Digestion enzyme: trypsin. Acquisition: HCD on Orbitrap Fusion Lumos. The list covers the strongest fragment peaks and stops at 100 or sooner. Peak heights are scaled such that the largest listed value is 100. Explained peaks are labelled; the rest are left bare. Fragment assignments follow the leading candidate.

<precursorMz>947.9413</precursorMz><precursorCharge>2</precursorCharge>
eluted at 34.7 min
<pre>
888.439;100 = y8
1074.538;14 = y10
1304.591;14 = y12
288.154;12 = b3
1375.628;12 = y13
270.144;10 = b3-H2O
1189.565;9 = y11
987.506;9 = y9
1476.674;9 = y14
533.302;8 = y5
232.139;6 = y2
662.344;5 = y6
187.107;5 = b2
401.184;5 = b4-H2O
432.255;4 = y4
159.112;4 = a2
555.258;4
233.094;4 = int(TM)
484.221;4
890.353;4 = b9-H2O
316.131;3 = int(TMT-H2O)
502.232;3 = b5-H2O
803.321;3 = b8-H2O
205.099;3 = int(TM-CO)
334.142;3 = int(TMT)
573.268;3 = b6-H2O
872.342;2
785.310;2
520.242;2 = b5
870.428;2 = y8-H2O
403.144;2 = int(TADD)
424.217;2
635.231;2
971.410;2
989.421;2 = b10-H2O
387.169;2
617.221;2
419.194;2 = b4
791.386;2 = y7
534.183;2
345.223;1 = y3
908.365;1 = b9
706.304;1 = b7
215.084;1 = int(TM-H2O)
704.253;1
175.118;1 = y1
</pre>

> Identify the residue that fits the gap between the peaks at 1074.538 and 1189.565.
The residue mass of aspartate (D) is 115.027, which matches the gap of 115.027.

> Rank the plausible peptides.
{"SVTMTADDSVPEETSIGR": "99%"}

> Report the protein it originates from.
Rmt2 (rmt2, Q2YHI2), residues 70 to 87 (shared; other genes: 1).